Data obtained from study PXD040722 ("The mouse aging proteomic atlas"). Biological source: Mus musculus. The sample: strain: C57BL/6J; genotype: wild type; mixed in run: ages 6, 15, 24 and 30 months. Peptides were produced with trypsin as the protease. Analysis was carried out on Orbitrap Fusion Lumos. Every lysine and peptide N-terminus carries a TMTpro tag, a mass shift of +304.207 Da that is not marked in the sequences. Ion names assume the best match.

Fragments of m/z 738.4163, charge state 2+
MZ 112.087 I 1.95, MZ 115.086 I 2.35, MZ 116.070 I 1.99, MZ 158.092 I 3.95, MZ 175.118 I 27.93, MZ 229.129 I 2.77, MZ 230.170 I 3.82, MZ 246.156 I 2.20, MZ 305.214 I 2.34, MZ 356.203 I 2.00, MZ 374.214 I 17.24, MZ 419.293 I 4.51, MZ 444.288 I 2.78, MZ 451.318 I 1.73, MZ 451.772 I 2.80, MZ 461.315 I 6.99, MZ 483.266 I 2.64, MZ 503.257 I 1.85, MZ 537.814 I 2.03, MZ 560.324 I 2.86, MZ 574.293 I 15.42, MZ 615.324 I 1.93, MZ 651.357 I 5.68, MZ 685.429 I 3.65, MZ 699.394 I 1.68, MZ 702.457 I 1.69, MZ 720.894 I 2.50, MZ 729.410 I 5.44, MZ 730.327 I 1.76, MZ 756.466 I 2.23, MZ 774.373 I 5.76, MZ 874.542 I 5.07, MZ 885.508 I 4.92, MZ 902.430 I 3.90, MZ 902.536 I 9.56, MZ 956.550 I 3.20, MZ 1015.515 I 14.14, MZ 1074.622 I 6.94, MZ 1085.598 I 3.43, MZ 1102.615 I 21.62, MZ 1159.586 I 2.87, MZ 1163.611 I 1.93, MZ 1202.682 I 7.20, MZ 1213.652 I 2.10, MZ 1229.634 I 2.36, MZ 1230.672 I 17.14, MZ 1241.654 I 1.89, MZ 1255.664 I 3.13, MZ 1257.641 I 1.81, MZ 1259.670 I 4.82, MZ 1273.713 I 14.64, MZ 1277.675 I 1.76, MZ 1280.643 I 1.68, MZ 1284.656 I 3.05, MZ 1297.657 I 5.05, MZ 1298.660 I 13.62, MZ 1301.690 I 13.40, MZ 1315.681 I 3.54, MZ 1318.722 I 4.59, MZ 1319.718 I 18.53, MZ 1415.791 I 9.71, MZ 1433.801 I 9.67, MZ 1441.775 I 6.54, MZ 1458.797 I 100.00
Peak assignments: 175.12: y1 +R, 246.16: y2 +A, 374.21: y3 +Q, 503.26: y4 +E, 574.29: y5 +A, 774.37: y7 +AE, 902.43: y8 +Q, 1015.52: y9 +L, 461.32: b1 +R, 702.46: b3 +LQ, 902.54: b5 +AE, 451.77: b5(2+), 1102.62: b7 +AE, 1230.67: b8 +Q, 651.36: b9(2+) +A, 158.09: y1-NH3, 229.13: y2-NH3, 356.20: y3-H2O, 685.43: b3-NH3, 756.47: b4-NH3, 885.51: b5-NH3, 956.55: b6-NH3, 1085.60: b7-NH3, 1213.65: b8-NH3, 874.54: a5, 1074.62: a7, 1202.68: a8, 729.41: precursor-H2O(2+), 112.09: imm R-NH3, 305.21: intact tag
Best candidate: RLQAEAEQAR
Estimated confidence: 99%
Molecular formula: C55[13C]7H107N19[15N]2O20
Mass error: +0.2 ppm
Bonds covered: 8 of 9
Measured neutral mass: 1474.818 Da
Residues whose order the peaks leave open: A4-E5